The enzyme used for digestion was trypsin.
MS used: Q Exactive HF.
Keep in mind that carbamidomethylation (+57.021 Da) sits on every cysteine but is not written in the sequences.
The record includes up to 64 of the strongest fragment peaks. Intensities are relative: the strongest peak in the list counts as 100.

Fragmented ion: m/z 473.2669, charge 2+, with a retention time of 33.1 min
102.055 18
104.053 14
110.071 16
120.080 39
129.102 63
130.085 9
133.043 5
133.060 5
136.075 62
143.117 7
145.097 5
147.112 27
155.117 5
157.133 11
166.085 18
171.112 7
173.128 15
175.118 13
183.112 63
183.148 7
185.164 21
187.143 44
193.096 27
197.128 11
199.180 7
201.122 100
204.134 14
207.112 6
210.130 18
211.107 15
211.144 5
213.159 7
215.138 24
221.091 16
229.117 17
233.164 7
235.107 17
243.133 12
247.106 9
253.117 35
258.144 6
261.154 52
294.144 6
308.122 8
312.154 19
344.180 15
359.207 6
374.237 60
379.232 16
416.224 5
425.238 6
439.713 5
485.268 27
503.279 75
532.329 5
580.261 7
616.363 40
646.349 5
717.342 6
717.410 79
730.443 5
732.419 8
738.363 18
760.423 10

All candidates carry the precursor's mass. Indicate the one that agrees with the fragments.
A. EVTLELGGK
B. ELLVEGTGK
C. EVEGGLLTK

Chosen: A (EVTLELGGK).

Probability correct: 99%
Fragment ions:
a1	102.055
y1-H2O	129.102
y1-NH3	130.085
internal-LG-CO	143.117
y1	147.112
internal-LG	171.112
internal-TL-CO	187.143
internal-TL-H2O	197.128
a2	201.122
y2	204.134
b2-H2O	211.107
internal-TL	215.138
b2	229.117
internal-LE	243.133
y3	261.154
b3-H2O	312.154
internal-TLE	344.180
y7^2	359.207
y4	374.237
b4-H2O	425.238
y5-H2O	485.268
y5	503.279
y6	616.363
y7	717.410